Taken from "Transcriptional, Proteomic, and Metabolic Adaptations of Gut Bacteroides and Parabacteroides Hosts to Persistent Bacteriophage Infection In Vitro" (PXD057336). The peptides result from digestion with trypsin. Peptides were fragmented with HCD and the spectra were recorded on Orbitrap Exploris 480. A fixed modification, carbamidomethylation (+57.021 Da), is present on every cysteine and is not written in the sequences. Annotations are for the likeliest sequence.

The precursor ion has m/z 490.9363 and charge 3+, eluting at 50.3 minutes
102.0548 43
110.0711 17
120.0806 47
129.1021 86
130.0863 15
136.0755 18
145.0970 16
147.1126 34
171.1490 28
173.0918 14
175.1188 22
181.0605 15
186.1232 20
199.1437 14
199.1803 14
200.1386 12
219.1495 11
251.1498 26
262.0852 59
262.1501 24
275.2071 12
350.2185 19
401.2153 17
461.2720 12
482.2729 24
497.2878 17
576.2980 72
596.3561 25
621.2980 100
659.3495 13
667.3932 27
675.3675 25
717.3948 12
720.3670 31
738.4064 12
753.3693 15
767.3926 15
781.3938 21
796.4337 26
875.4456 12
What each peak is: 147.1126 (y1), 275.2071 (y2), 461.2720 (y4), 576.2980 (y5), 675.3675 (y6), 875.4456 (y8), 251.1498 (b2), 350.2185 (b3), 497.2878 (b4), 596.3561 (b5), 667.3932 (b6), 796.4337 (b7), 129.1021 (y1-H2O), 130.0863 (y1-NH3), 102.0548 (E immonium), 110.0711 (H immonium), 120.0806 (F immonium)
ID: LHVFVAEVN(+0.98)GEKK (near certain)
PTMs: deamidation on N9 | Calculated mass: 1469.7878 Da | Precursor error: -0.5 ppm | Matched intensity: 50% | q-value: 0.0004 | From protein: Na(+)-translocating NADH-quinone reductase subunit C (nqrC, A0A415AQY6) | Order not shown by the fragments: L1-H2, G10-E11